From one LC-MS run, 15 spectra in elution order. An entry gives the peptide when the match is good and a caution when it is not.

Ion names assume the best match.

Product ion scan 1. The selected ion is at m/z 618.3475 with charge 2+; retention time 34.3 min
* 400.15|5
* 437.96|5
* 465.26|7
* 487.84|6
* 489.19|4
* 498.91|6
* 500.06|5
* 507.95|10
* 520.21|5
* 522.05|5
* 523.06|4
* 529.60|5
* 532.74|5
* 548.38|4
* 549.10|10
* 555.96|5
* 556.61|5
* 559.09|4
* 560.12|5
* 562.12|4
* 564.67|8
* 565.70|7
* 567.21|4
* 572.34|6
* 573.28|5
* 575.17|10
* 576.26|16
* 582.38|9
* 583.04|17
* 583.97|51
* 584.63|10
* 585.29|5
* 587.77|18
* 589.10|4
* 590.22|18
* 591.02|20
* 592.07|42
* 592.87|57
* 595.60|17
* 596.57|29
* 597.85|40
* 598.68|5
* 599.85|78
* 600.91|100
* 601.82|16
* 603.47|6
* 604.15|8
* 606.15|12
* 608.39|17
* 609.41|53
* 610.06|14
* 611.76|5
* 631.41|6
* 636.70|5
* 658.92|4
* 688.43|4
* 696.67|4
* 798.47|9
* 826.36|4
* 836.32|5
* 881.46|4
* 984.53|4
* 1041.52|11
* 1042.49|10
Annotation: 400.15 y4 | 798.47 y8 | 984.53 y10 +SV | 1041.52 y11 +G | 836.32 b8 | 609.41 parent-H2O++
Suggested sequence: H(+57.02)GSVSIVVGAPR [less likely, 20%]; or (+57.02)-HGSVSIVVGAPR [less likely, 10%]
The peaks do not settle the modification site.
Precursor neutral mass: 1234.680 Da

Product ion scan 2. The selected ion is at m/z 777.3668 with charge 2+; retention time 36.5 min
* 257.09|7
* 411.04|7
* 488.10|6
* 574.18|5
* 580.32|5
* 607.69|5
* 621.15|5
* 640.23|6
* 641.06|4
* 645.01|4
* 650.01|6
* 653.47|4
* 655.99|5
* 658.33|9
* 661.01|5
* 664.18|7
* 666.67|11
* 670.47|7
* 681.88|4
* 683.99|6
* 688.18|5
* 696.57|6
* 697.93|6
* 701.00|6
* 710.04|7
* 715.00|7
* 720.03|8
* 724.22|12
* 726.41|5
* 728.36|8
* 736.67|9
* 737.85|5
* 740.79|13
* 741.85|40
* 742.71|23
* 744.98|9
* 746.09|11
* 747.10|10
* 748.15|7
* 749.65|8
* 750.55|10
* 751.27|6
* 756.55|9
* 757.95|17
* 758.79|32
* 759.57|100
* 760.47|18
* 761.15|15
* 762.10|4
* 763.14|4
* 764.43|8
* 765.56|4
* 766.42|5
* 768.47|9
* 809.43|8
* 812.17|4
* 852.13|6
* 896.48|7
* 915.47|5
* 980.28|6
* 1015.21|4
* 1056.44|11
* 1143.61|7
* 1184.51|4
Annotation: 809.43 y7 | 896.48 y8 +S | 1056.44 y9 +C(+57.02) | 1184.51 y10 +Q | 257.09 b3 +(+57.02)-AGA | 658.33 b6 +LQC(+57.02) | 1143.61 b11 | 728.36 b7-NH3 | 768.47 parent-H2O++
Suggested sequence: (+57.02)-AGALQC(+57.02)SPSDVYTK [less likely, 30%]
Precursor neutral mass: 1552.719 Da

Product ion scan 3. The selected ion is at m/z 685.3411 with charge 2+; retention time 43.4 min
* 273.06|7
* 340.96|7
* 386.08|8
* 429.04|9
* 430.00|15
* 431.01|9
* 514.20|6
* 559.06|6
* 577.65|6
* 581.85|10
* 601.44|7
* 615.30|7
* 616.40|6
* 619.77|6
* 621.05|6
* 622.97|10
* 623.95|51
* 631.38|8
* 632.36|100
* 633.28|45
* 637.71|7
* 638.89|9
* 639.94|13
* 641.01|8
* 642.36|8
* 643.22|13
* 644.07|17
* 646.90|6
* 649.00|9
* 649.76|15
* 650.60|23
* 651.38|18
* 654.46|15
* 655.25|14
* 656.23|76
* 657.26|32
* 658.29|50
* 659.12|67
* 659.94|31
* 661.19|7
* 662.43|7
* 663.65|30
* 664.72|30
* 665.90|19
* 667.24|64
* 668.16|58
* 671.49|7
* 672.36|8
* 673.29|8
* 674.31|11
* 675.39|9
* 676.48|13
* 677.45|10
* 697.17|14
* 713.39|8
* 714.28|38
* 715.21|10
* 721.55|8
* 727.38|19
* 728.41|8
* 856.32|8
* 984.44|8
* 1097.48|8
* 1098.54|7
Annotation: 559.06 y4 | 656.23 y5 +P | 727.38 y6 +A | 856.32 y7 +E | 984.44 y8 +Q | 1097.48 y9 +L | 273.06 b2 +(+57.02)-SQ | 386.08 b3 +L | 514.20 b4 +Q | 643.22 b5 +E | 714.28 b6 +A | 697.17 b6-NH3 | 615.30 a5 | 676.48 parent-H2O++ | 657.26 y5 M+1 | 715.21 b6 M+1 | 728.41 y6 M+1 | 1098.54 y9 M+1
Suggested sequence: (+57.02)-SQLQEAPPEWK [more likely than not, 70%]
Precursor neutral mass: 1368.668 Da

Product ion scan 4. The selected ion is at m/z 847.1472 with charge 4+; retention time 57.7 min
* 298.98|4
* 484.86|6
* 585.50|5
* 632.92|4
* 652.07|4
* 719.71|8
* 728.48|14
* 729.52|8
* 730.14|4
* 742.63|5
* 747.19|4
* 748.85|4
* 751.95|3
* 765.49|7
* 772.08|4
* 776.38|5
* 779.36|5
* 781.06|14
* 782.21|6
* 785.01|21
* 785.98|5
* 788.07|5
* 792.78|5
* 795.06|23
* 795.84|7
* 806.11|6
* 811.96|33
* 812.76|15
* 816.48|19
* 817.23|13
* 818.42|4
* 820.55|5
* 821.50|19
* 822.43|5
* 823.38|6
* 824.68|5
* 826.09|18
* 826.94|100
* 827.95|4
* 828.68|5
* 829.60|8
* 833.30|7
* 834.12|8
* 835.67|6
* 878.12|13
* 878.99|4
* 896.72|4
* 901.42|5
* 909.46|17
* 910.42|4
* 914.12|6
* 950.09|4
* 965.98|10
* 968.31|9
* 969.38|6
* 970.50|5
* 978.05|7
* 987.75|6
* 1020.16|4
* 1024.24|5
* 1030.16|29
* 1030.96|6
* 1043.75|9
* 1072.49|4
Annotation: 968.31 y10 | 728.48 y14++ | 785.01 y15++ +I | 878.12 y16++ +W | 978.05 y18++ +EA | 781.06 b12++ | 816.48 b13++ +A | 909.46 b14++ +W | 965.98 b15++ +I | 1030.16 b16++ or y27+++ | 969.38 y10 M+1
Suggested sequence: (+57.02)-LQQIC(+57.02)RDSEDEEAWIQETEPSAASTHLGK [less likely, 25%]
Precursor neutral mass: 3384.560 Da

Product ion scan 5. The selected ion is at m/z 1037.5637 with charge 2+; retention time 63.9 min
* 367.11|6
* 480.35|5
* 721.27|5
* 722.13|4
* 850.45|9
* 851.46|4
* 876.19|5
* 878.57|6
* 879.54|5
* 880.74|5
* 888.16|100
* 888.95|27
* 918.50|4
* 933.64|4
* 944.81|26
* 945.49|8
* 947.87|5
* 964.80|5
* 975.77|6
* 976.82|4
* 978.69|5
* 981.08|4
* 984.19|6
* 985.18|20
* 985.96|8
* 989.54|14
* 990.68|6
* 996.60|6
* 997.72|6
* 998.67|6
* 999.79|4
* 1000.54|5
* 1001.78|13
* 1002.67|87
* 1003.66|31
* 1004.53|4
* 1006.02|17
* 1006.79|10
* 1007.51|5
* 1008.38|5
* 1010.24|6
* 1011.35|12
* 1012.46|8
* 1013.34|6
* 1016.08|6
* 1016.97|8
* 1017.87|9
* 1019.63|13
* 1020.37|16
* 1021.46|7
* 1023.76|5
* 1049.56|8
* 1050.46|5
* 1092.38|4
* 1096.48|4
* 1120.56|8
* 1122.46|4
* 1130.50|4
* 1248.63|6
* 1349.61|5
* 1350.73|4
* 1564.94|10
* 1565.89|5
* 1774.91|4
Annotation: nothing assigned
Suggested sequence: no reliable match
Precursor neutral mass: 2073.113 Da

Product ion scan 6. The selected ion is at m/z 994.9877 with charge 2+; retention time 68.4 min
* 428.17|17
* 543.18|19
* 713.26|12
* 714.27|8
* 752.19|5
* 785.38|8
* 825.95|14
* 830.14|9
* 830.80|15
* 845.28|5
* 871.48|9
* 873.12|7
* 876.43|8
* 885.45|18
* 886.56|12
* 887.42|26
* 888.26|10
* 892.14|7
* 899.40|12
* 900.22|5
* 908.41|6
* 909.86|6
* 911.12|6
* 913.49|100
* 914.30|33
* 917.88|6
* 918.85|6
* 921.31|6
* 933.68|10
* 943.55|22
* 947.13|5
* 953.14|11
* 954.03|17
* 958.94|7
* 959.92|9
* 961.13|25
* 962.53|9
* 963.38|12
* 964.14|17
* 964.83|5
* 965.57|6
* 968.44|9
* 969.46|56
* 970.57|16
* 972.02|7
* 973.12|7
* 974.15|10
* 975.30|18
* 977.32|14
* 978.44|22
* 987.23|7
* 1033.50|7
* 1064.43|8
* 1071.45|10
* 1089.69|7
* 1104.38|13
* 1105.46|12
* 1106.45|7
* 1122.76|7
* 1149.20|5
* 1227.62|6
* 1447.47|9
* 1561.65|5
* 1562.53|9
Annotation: 428.17 y4 | 543.18 y5 +D | 713.26 y7 +GL | 885.45 y9 +TA | 1227.62 y12 +TQI | 1104.38 b10 | 1561.65 b15 | 845.28 b8-H2O | 963.38 a9 | 886.56 y9 M+1
Suggested sequence: (+57.02)-AC(+57.02)GDSTLTQITAGLDPVGR [less likely, 35%]
Precursor neutral mass: 1987.961 Da

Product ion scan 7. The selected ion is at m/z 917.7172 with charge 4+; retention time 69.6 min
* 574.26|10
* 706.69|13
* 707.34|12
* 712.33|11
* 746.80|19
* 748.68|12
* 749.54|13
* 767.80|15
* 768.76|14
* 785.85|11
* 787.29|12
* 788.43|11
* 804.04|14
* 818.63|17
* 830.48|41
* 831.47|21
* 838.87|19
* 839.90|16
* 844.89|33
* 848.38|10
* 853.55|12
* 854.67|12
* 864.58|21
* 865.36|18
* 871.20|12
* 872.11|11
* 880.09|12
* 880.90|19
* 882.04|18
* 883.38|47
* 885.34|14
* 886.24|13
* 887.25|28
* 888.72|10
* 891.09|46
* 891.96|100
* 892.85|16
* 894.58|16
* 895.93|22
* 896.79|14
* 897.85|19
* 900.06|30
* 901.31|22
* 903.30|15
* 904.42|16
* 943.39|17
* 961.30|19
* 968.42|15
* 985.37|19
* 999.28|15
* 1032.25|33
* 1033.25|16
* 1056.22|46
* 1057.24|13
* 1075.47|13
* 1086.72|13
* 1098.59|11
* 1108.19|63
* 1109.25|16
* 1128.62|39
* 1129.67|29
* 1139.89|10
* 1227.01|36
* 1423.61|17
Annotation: 574.26 y6 | 787.29 y8 +NV | 943.39 y10 +GV | 1128.62 b21++ | 1227.01 b23++ +PV | 1056.22 b30+++ | 1108.19 b32+++ +GV | 1032.25 b29+++ or b9
Suggested sequence: (+57.02)-LGVHALSC(+57.02)HGWVLGEHGDSSVPVWSGVNVAGVSLK [less likely, 10%]; or LGVH(+57.02)ALSC(+57.02)HGWVLGEHGDSSVPVWSGVNVAGVSLK [less likely, 5%]; or LGVHALSC(+57.02)HGWVLGEH(+57.02)GDSSVPVWSGVNVAGVSLK [less likely, 5%]; or LGVHALSC(+57.02)H(+57.02)GWVLGEHGDSSVPVWSGVNVAGVSLK [less likely, 5%]
The peaks do not settle the modification site.
Precursor neutral mass: 3666.840 Da

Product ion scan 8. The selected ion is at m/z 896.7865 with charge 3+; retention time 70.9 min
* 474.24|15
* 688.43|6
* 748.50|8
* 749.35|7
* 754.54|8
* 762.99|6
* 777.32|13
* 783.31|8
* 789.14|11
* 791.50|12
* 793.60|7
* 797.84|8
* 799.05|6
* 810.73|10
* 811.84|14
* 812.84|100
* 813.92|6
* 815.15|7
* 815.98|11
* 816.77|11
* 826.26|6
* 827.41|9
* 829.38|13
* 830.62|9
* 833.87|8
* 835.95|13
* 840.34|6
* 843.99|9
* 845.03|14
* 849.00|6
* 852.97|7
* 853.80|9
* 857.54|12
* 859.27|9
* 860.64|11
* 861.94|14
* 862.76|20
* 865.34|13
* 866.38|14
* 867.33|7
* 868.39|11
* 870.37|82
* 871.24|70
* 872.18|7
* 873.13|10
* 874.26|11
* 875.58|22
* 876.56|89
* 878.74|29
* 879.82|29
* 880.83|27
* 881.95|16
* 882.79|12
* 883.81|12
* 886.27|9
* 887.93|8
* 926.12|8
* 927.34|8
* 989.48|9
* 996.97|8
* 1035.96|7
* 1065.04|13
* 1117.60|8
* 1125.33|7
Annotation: nothing assigned
Suggested sequence: no reliable match
Precursor neutral mass: 2687.338 Da

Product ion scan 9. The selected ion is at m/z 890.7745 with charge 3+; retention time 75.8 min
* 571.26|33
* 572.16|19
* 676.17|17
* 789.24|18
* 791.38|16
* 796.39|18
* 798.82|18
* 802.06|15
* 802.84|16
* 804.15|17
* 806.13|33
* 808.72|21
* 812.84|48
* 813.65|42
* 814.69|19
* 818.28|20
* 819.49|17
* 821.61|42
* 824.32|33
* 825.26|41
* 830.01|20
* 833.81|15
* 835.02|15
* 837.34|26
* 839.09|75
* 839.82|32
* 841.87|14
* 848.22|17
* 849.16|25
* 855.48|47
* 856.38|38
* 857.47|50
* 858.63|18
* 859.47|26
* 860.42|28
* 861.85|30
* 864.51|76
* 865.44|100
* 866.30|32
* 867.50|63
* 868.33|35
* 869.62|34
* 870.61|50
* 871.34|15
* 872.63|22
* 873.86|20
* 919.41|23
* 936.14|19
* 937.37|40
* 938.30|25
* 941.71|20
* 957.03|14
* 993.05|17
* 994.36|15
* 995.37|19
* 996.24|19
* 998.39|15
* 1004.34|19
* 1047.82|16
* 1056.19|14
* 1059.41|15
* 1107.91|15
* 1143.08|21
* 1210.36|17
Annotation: 676.17 y6 | 789.24 y7 +L | 839.09 y15++ | 867.50 y16++ +G | 995.37 y19++ +ALA | 1059.41 y20++ +E | 937.37 b8 | 941.71 b17++ | 919.41 y8-NH3 or b8-H2O | 938.30 b8 M+1
Suggested sequence: (+57.02)-ERIPEALAGPPNDFGLFLSDDDPK [less likely, 25%]
Precursor neutral mass: 2669.302 Da

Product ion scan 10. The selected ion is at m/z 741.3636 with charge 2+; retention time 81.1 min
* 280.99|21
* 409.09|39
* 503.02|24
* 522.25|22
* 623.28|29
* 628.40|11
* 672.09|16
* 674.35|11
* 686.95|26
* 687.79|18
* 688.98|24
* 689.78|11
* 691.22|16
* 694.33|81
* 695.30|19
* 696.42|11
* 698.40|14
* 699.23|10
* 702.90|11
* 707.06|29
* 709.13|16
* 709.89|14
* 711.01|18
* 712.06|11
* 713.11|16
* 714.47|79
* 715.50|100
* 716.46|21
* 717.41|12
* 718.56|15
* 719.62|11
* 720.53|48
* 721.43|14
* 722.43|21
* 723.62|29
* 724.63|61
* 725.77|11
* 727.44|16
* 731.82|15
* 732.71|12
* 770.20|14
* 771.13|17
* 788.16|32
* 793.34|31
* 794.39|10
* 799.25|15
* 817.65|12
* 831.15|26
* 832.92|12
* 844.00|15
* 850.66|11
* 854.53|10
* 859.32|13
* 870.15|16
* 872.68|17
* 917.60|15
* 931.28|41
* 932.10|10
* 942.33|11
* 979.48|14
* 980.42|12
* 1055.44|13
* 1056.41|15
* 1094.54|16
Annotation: 409.09 y3 +FSR | 522.25 y4 +I | 623.28 y5 +T | 694.33 y6 +A | 793.34 y7 +V | 979.48 y8 +W | 1094.54 y9 +D | 503.02 b4 | 688.98 b5 +W | 788.16 b6 +V | 859.32 b7 +A | 770.20 b6-H2O | 942.33 b8-H2O | 1055.44 b9-H2O | 689.78 b5 M+1 | 695.30 y6 M+1 | 794.39 y7 M+1
Suggested sequence: (+57.02)-LGC(+57.02)DWVATIFSR [about even, 60%]
Precursor neutral mass: 1480.713 Da

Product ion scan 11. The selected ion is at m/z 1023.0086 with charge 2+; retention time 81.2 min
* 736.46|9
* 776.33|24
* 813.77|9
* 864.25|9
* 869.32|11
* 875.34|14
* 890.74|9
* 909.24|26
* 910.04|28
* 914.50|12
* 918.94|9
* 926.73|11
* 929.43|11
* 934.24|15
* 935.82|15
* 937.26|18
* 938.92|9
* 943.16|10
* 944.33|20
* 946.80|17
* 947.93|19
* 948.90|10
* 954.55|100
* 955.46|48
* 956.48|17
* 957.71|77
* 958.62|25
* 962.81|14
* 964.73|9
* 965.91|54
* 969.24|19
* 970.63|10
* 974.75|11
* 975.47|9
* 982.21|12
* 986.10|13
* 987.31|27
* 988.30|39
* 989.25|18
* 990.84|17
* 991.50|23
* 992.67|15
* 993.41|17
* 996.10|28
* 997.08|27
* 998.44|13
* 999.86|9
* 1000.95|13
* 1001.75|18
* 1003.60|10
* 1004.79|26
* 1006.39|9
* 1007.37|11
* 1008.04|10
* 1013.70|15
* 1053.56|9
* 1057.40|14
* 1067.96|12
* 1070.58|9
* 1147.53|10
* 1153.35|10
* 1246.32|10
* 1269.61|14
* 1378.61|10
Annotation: 776.33 y7 | 875.34 y8 +V | 988.30 y9 +L | 1057.40 b11 | 1269.61 b13 +LV | 989.25 y9 M+1
Suggested sequence: (+57.02)-VAGTGEGGLEELVEELNSGK [less likely, 35%]
Precursor neutral mass: 2044.003 Da

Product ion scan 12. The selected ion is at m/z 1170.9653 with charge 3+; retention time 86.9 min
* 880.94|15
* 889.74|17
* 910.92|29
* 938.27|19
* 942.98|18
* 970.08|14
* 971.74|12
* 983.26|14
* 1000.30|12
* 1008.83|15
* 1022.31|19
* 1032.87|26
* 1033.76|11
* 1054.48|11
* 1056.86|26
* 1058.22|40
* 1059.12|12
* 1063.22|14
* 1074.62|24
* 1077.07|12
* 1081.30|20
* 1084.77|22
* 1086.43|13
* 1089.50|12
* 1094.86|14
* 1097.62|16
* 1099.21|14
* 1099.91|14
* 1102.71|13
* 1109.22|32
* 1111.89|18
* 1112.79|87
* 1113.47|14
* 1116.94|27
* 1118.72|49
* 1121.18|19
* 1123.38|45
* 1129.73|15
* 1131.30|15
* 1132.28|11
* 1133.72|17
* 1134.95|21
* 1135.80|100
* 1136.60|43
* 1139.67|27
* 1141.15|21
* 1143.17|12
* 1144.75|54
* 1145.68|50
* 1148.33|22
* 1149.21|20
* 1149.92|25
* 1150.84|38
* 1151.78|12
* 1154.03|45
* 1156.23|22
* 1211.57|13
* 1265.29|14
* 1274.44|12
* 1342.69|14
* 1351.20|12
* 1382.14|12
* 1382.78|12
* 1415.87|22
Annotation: nothing assigned
Suggested sequence: unassigned
Precursor neutral mass: 3509.874 Da

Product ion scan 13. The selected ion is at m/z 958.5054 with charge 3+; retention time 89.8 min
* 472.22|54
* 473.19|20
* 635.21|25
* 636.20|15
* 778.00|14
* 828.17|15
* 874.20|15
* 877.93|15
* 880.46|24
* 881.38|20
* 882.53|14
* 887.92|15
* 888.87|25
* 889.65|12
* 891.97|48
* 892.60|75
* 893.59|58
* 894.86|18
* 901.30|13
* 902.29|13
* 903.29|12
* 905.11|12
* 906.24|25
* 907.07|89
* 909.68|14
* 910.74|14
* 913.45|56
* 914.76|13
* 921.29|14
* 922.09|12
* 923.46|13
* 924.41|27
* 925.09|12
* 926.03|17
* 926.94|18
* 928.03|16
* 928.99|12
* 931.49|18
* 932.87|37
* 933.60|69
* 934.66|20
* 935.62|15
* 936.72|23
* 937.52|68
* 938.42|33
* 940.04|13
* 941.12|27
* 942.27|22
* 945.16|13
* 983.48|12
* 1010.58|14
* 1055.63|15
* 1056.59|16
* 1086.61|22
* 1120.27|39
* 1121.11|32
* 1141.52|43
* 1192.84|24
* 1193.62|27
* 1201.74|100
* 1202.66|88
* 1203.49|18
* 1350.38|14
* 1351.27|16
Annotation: 472.22 y4 | 635.21 y5 +Y | 892.60 y7 +QE | 932.87 y16++ | 1010.58 b9 | 1055.63 b19++ | 1120.27 b20++ +E | 1201.74 b21++ +Y | 1350.38 b24++ +PSI | 926.03 b17-H2O++ | 473.19 y4 M+1
Suggested sequence: (+57.02)-GRQLDALAQQIATLC(+57.02)ATLQEYPSIR [less likely, 35%]
Precursor neutral mass: 2872.494 Da

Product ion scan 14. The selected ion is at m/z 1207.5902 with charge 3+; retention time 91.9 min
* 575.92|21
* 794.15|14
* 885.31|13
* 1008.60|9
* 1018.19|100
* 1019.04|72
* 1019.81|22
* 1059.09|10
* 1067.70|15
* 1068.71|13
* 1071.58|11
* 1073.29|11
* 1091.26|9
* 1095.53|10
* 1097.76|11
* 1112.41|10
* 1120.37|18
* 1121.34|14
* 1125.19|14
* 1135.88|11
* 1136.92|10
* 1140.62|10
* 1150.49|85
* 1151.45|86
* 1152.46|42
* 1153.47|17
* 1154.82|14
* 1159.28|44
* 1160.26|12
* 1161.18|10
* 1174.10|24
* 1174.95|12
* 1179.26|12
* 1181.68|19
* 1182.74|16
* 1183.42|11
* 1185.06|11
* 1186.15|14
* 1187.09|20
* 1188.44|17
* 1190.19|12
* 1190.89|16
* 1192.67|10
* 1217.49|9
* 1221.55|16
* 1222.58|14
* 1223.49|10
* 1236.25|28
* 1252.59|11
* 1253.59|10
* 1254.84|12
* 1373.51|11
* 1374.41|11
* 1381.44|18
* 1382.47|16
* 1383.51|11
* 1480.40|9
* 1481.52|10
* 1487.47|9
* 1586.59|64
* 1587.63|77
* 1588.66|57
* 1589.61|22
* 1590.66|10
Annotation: 1150.49 y10 | 575.92 y10++ | 1221.55 y11 +A | 1381.44 y12 +C(+57.02) | 1018.19 y19++ | 1067.70 y20++ +V | 1252.59 y24++ | 1373.51 b12 | 1586.59 b14 +NV | 1120.37 b21++ | 1236.25 b23++ +C(+57.02)A | 885.31 b7-H2O | 1222.58 y11 M+1 | 1382.47 y12 M+1 | 1587.63 b14 M+1
Suggested sequence: (+57.02)-C(+57.02)LGELIC(+57.02)TLNAANVPAGTEVVC(+57.02)APPTAYIDFAR [less likely, 25%]
Precursor neutral mass: 3619.749 Da

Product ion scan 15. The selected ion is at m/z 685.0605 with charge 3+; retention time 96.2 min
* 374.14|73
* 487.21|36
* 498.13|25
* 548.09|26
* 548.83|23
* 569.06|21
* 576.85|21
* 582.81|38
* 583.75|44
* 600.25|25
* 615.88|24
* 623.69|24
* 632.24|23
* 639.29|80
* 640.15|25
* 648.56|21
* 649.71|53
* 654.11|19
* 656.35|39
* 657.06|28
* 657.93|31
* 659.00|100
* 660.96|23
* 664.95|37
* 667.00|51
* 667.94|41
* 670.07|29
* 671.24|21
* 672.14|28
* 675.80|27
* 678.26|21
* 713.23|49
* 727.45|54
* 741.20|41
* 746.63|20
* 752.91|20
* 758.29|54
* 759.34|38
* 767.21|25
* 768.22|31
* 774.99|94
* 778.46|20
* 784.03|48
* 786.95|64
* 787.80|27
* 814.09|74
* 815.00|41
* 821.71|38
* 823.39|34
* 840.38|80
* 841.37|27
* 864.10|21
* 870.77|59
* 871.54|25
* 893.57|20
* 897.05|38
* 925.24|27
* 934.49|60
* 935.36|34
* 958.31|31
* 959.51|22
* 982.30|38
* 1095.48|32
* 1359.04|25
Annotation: 374.14 y3 +LNK | 487.21 y4 +L | 600.25 y5 +L | 758.29 y7 +AS | 958.31 y9 +SL | 678.26 y13++ | 778.46 y15++ +AE | 814.09 y16++ +A | 870.77 y17++ +L | 934.49 y18++ +Q | 498.13 b5 | 569.06 b6 +A | 925.24 b9 +ENL | 982.30 b10 +G | 1095.48 b11 +I | 548.09 b11++ | 648.56 b13++ +SL | 727.45 b15++ +AS | 784.03 b16++ +L | 840.38 b17++ +L | 897.05 b18++ +L | 582.81 b12-H2O++ | 639.29 b13-H2O++ | 774.99 b16-H2O++ | 959.51 y9 M+1
Suggested sequence: (+57.02)-GAQLAAENLGISLASLLLNK [about even, 60%]
Precursor neutral mass: 2052.160 Da

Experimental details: Protease: trypsin. Which fragmentation method? CID. The fragment scans are low resolution (about ±0.5 m/z).